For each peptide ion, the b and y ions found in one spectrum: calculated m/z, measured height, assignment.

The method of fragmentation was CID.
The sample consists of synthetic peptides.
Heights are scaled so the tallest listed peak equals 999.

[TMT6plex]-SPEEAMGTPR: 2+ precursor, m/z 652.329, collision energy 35
[272.172, 90] (y2) | [316.663, 30] (y6^2) | [317.202, 470] (b1)
[373.219, 20] (y3) | [414.255, 10] (b2) | [430.241, 60] (y4)
[494.232, 30] (y9^2) | [543.298, 290] (b3) | [561.281, 70] (y5)
[632.318, 529] (y6) | [672.340, 360] (b4) | [743.377, 310] (b5)
[761.361, 260] (y7) | [874.418, 190] (b6) | [890.404, 40] (y8)
[931.439, 130] (b7) | [987.456, 999] (y9) | [1032.487, 310] (b8)
[1129.540, 90] (b9)

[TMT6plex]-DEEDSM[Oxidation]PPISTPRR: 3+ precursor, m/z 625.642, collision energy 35
[345.197, 53] (b1) | [462.275, 473] (y8^2) | [474.240, 53] (b2)
[579.308, 999] (y10^2) | [603.282, 158] (b3) | [718.309, 789] (b4)
[765.865, 105] (y13^2) | [805.341, 105] (b5) | [826.489, 105] (y7)
[850.904, 158] (b13^2) | [923.542, 53] (y8) | [952.377, 210] (b6)

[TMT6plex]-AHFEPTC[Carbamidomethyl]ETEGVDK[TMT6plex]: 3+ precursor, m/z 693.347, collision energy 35
[301.207, 50] (b1) | [357.692, 30] (b4^2) | [376.276, 360] (y1)
[406.219, 10] (b5^2) | [438.266, 70] (b2) | [439.245, 20] (y6^2)
[456.742, 30] (b6^2) | [491.303, 839] (y2) | [536.758, 80] (b7^2)
[583.782, 10] (y8^2) | [585.335, 50] (b3) | [590.371, 260] (y3)
[601.279, 350] (b8^2) | [634.306, 40] (y9^2) | [647.393, 869] (y4)
[651.803, 260] (b9^2) | [682.832, 310] (y10^2) | [714.377, 500] (b4)
[716.324, 699] (b10^2) | [744.835, 999] (b11^2) | [747.353, 50] (y11^2)
[776.435, 270] (y5) | [794.369, 789] (b12^2) | [811.430, 10] (b5)
[820.887, 20] (y12^2) | [851.883, 370] (b13^2) | [877.483, 170] (y6)
[912.478, 80] (b6) | [1006.525, 40] (y7) | [1072.508, 40] (b7)
[1166.556, 20] (y8) | [1201.551, 30] (b8)

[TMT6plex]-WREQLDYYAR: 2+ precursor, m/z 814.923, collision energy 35
[409.219, 10] (y3) | [416.250, 20] (b1) | [529.251, 160] (y8^2)
[572.351, 999] (b2) | [610.817, 40] (b7^2) | [687.310, 40] (y5)
[692.348, 120] (b8^2) | [701.393, 40] (b3) | [727.867, 100] (b9^2)
[800.394, 10] (y6) | [829.452, 20] (b4) | [928.452, 50] (y7)
[942.536, 30] (b5) | [1057.563, 979] (b6) | [1220.626, 10] (b7)
[1383.689, 30] (b8) | [1454.727, 90] (b9)

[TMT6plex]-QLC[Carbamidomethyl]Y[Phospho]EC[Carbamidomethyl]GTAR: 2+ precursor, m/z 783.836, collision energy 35
[246.156, 70] (y2) | [347.204, 50] (y3) | [358.229, 799] (b1)
[404.225, 200] (y4) | [468.668, 10] (y7^2) | [471.313, 519] (b2)
[548.683, 50] (y8^2) | [564.256, 839] (y5) | [605.225, 120] (y9^2)
[631.344, 350] (b3) | [693.298, 200] (y6) | [874.373, 200] (b4)
[936.328, 160] (y7) | [1003.416, 999] (b5) | [1096.359, 430] (y8)
[1163.446, 270] (b6) | [1209.443, 889] (y9) | [1220.468, 150] (b7)
[1321.516, 180] (b8) | [1392.553, 340] (b9)

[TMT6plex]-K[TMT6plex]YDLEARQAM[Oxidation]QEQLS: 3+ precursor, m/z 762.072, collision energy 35
[433.263, 428] (b3^2) | [489.805, 29] (b4^2) | [554.326, 171] (b5^2)
[589.845, 29] (b6^2) | [604.294, 57] (y5) | [667.895, 856] (b7^2)
[731.925, 86] (b8^2) | [750.491, 57] (b2) | [767.443, 29] (b9^2)
[767.862, 29] (y13^2) | [840.961, 143] (b10^2) | [865.518, 57] (b3)
[904.990, 171] (b11^2) | [969.511, 514] (b12^2) | [1033.541, 999] (b13^2)
[1177.563, 29] (y10) | [1419.690, 57] (y12)

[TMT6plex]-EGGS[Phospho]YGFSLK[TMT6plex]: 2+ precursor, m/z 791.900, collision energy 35
[359.213, 390] (b1) | [376.276, 789] (y1) | [390.744, 10] (y5^2)
[416.234, 70] (b2) | [473.256, 320] (b3) | [489.360, 300] (y2)
[576.392, 470] (y3) | [584.286, 30] (y8^2) | [640.254, 50] (b4)
[723.460, 240] (y4) | [780.482, 350] (y5) | [803.317, 60] (b5)
[860.339, 80] (b6) | [943.545, 999] (y6) | [1007.407, 200] (b7)
[1094.439, 30] (b8) | [1110.543, 120] (y7) | [1167.565, 40] (y8)
[1207.523, 140] (b9) | [1224.586, 140] (y9)

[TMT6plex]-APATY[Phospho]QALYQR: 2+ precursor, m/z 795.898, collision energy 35
[301.207, 460] (b1) | [303.178, 40] (y2) | [398.260, 30] (b2)
[466.241, 210] (y3) | [469.297, 90] (b3) | [561.753, 10] (y8^2)
[570.345, 40] (b4) | [579.325, 80] (y4) | [645.798, 170] (y10^2)
[650.362, 70] (y5) | [778.421, 170] (y6) | [813.375, 10] (b5)
[941.433, 70] (b6) | [1012.470, 120] (b7) | [1021.450, 40] (y7)
[1122.498, 130] (y8) | [1125.554, 210] (b8) | [1193.535, 100] (y9)
[1288.618, 80] (b9) | [1290.588, 999] (y10) | [1416.676, 80] (b10)

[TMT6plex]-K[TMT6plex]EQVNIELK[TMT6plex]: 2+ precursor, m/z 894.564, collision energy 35
[376.276, 629] (y1) | [472.302, 30] (b4^2) | [489.360, 909] (y2)
[529.324, 140] (b5^2) | [585.866, 130] (b6^2) | [587.428, 460] (b1)
[618.402, 470] (y3) | [650.387, 380] (b7^2) | [706.929, 190] (b8^2)
[716.471, 480] (b2) | [731.486, 190] (y4) | [844.529, 310] (b3)
[845.529, 480] (y5) | [943.598, 340] (b4) | [944.598, 260] (y6)
[1057.641, 380] (b5) | [1072.656, 360] (y7) | [1170.725, 340] (b6)
[1201.699, 470] (y8) | [1299.767, 999] (b7) | [1412.851, 509] (b8)

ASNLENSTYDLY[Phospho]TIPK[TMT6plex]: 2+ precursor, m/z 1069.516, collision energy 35
[376.276, 230] (y1) | [386.203, 60] (b4) | [473.328, 999] (y2)
[515.246, 10] (b5) | [586.413, 190] (y3) | [629.289, 10] (b6)
[687.460, 140] (y4) | [716.321, 110] (b7) | [755.376, 20] (y10^2)
[812.397, 50] (y11^2) | [817.369, 60] (b8) | [930.490, 210] (y5)
[933.460, 50] (y13^2) | [980.432, 170] (b9) | [990.482, 260] (y14^2)
[1033.998, 300] (y15^2) | [1043.574, 569] (y6) | [1095.459, 160] (b10)
[1158.601, 170] (y7) | [1208.543, 160] (b11) | [1321.664, 190] (y8)
[1422.712, 70] (y9) | [1451.573, 40] (b12) | [1509.744, 80] (y10)
[1552.620, 140] (b13) | [1623.787, 60] (y11) | [1665.704, 250] (b14)
[1762.757, 120] (b15) | [1865.914, 70] (y13)